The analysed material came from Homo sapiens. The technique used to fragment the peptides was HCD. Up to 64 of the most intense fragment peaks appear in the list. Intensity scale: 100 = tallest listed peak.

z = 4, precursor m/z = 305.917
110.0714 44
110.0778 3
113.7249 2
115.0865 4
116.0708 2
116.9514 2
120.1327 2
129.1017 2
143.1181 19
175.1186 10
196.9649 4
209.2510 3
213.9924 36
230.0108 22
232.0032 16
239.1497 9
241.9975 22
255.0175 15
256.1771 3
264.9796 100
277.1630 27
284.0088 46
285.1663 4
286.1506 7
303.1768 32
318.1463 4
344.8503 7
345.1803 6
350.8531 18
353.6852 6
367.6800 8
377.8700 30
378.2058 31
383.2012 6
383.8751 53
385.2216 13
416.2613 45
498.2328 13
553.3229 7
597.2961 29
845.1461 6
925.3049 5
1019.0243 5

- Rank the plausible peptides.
    AVREPDHLQR | 0.99

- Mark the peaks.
  110.07 = Imm-H; 143.12 = a2; 175.12 = y1; 285.17 = y2-H2O; 286.15 = y2-NH3; 303.18 = y2; 350.85 = y8^3+; 383.20 = y6^2+; 383.88 = y9^3+; 385.22 = internal VRE; 416.26 = y3; 498.23 = internal REPD; 553.32 = y4